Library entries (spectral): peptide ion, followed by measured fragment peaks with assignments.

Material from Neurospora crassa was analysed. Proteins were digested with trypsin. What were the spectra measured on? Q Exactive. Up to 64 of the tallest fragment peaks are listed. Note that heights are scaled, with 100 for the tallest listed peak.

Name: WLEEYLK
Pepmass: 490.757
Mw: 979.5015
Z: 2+
mz: [101.071, 102.056, 110.072, 115.086, 116.071, 120.081, 129.103, 130.066, 130.087, 132.081, 136.076, 143.118, 144.081, 147.113, 159.092, 170.060, 175.120, 183.150, 185.165, 187.087, 187.144, 199.180, 200.144, 201.123, 207.113, 211.144, 215.138, 216.098, 227.155, 229.119, 229.154, 231.097, 235.107, 241.082, 242.186, 249.160, 255.150, 257.151, 257.197, 259.093, 260.198, 262.140, 272.177, 279.098, 283.144, 300.689, 312.155, 339.202, 339.238, 340.150, 358.159, 372.177, 390.233, 392.183, 404.143, 422.156, 423.259, 507.245, 538.285, 541.228, 600.374, 663.331, 681.346, 794.427]
intensity: [8, 5, 9, 5, 10, 38, 59, 20, 29, 32, 27, 8, 8, 35, 100, 99, 13, 13, 8, 14, 4, 10, 20, 9, 15, 16, 5, 7, 8, 6, 7, 7, 8, 15, 10, 9, 47, 6, 7, 42, 21, 7, 22, 8, 10, 3, 4, 6, 10, 6, 7, 29, 8, 6, 10, 25, 14, 9, 9, 6, 22, 8, 21, 21]
label: [null, "Imm-E", null, null, null, null, "y1-H2O", null, "y1-NH3", null, "Imm-Y", null, null, "y1", "Imm-W", null, null, null, null, null, null, null, null, null, null, null, null, null, null, null, null, null, null, null, "y2-H2O", null, null, null, null, null, "y2", null, "a2", null, null, null, null, null, null, null, null, "int(LEE)", null, null, "int(EEY-H2O)", "int(EEY)", "y3", null, null, null, null, "y5-H2O", "y5", "y6"]
Reliability: very strong, 99%

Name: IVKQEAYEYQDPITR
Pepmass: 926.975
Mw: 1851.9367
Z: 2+
mz: [101.072, 110.072, 129.103, 130.446, 130.658, 136.076, 175.119, 183.149, 185.165, 195.112, 205.097, 213.160, 222.123, 228.171, 239.151, 240.134, 257.161, 258.108, 259.140, 272.171, 276.166, 293.114, 315.696, 329.144, 341.254, 364.146, 368.193, 384.225, 386.205, 407.155, 421.397, 439.101, 439.229, 451.301, 457.115, 457.240, 467.262, 469.323, 470.319, 486.304, 513.270, 535.859, 584.306, 598.359, 601.327, 620.299, 669.395, 729.387, 748.351, 820.892, 882.510, 892.448, 1021.497, 1022.483, 1184.560, 1185.549, 1255.601, 1256.578, 1366.616, 1367.611, 1384.638, 1495.644, 1496.678, 1512.678]
intensity: [2, 1, 69, 1, 1, 4, 10, 2, 15, 1, 5, 5, 5, 7, 5, 3, 6, 4, 2, 4, 3, 2, 1, 6, 1, 2, 2, 2, 1, 1, 1, 4, 1, 2, 1, 4, 1, 9, 2, 100, 1, 1, 2, 5, 2, 3, 1, 4, 2, 5, 1, 14, 10, 2, 17, 6, 15, 6, 2, 2, 14, 6, 3, 8]
label: ["Imm-Q", null, null, null, null, "Imm-Y", "y1", null, "a2", null, null, "b2", null, "int(VK)", null, null, "int(KQ)", "int(QE)", "y2-NH3", null, "y2", "int(YE)", null, "int(QEA)", "b3", null, "int(KQE-H2O)", null, "int(KQE)", "int(YQD)", null, null, null, "b4-H2O", null, "int(KQEA)", null, null, null, "y4", null, null, "y5-NH3", "b5", "y5", null, "b6", "y6", "y12-NH3++", "y13++", null, "y7", "y8", null, "y9", null, "y10", null, "y11-H2O", "y11-NH3", "y11", null, null, "y12"]
Reliability: very strong, 99%

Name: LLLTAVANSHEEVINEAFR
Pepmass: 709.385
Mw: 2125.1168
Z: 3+
mz: [101.072, 110.072, 120.081, 129.103, 130.087, 136.076, 141.103, 143.118, 147.113, 159.092, 169.097, 171.113, 173.093, 173.129, 175.119, 183.149, 184.074, 185.092, 185.129, 185.165, 187.145, 197.129, 199.181, 201.124, 213.160, 215.140, 219.149, 227.176, 228.135, 233.165, 244.166, 247.144, 261.160, 266.161, 267.109, 268.166, 272.160, 284.172, 300.155, 341.219, 345.213, 360.228, 393.224, 458.297, 527.259, 622.308, 636.313, 674.327, 680.370, 749.397, 758.360, 788.365, 808.416, 843.402, 848.457, 893.937, 944.463, 977.506, 1057.545, 1058.527, 1106.550, 1243.590, 1330.620, 1515.697]
intensity: [12, 51, 75, 34, 12, 24, 11, 21, 23, 13, 10, 23, 15, 29, 20, 9, 10, 9, 9, 8, 28, 19, 100, 12, 10, 26, 69, 63, 8, 10, 18, 98, 9, 12, 11, 22, 8, 13, 15, 30, 20, 17, 9, 10, 9, 11, 17, 9, 8, 17, 12, 14, 8, 9, 12, 11, 32, 23, 20, 11, 24, 11, 9, 10]
label: [null, "Imm-H", "Imm-F", null, null, null, null, null, null, null, null, null, null, null, "y1", null, null, null, null, null, null, null, "a2", null, null, null, null, "b2", null, null, null, null, null, null, null, null, "int(TAV)", null, null, null, null, null, "y3", null, null, "y10++", "y5", null, "b13-H2O++", "y6", "y13++", null, null, "y15++", "y7", "y16++", null, "y8", null, null, "y9", "y10", "y11", "y13"]
Reliability: strong, 90%